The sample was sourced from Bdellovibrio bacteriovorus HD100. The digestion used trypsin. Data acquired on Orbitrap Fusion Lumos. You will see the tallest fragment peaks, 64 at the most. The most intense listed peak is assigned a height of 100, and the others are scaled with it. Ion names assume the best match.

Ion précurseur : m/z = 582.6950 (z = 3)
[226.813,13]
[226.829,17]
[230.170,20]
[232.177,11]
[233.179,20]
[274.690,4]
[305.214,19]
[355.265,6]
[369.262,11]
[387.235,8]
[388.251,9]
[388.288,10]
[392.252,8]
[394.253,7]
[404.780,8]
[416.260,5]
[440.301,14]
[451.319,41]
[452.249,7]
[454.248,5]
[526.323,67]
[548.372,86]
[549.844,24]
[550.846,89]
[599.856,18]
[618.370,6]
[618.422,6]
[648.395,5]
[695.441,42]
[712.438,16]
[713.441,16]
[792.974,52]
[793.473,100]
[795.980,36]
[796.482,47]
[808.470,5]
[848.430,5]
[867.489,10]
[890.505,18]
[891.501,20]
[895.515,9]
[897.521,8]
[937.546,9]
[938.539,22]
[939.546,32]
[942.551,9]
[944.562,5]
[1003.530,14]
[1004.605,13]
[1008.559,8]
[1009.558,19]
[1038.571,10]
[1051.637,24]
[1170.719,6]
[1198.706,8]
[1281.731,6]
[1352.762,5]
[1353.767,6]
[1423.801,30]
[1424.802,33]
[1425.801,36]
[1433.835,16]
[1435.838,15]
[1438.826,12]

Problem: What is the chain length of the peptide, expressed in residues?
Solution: Length: 8 residues.

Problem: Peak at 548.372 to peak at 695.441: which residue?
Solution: Spacing 147.069 -> phenylalanine (F), residue mass 147.068.

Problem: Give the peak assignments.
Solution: 451.319 is y1 +K[TMTpro], 548.372 is y2 +P, 274.690 is y2^2, 695.441 is y3 +F, 867.489 is y5 +GD, 1009.558 is y7 +AA, 369.262 is b1^2 +[TMTpro]-K[TMTpro], 404.780 is b2^2 +A, 440.301 is b3^2 +A, 1051.637 is b5 +GD, 526.323 is b5^2, 1198.706 is b6 +F, 599.856 is b6^2, 1170.719 is a6, 305.214 is tag ion

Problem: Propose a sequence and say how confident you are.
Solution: [TMTpro]-K[TMTpro]AAGDFPK[TMTpro], almost certain

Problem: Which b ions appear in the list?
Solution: b1, b2, b3, b5 and b6.

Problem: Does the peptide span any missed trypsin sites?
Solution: 1 in total, after K1.

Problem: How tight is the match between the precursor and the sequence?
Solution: Theory gives m/z 582.6959; the error is then -1.5 ppm.

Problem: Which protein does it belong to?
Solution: Probable O-linked GlcNAc transferase (Bd3840, Q6MGT2), residues 335 to 342.